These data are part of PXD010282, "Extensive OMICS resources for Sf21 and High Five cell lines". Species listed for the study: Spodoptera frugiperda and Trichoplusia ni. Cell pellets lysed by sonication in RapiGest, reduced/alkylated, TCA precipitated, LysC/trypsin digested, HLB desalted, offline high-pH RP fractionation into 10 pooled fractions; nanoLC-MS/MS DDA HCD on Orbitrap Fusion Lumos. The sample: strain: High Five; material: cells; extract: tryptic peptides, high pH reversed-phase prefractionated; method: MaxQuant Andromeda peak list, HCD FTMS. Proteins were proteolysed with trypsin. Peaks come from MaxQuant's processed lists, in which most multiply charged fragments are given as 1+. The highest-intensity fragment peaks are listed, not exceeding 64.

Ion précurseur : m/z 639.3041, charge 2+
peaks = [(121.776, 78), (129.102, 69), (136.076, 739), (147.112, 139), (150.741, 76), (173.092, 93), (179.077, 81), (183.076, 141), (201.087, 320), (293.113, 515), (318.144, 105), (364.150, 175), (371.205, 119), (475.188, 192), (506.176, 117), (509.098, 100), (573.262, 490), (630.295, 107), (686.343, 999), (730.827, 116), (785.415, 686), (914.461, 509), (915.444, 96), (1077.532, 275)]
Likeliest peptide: EAYEVLSDSHK, 99%
Mass error: +0.1 ppm | Intensity explained: 88%
Fragment annotation: 129.102 -> y1-H2O+; 136.076 -> immonium Y; 147.112 -> y1+; 173.092 -> a2+; 183.076 -> b2-H2O+; 201.087 -> b2+; 293.113 -> internal YE; 364.150 -> b3+; 371.205 -> y3+; 475.188 -> b4-H2O+; 573.262 -> y5+; 630.295 -> prec-H2O++; 686.343 -> y6+; 785.415 -> y7+; 914.461 -> y8+; 1077.532 -> y9+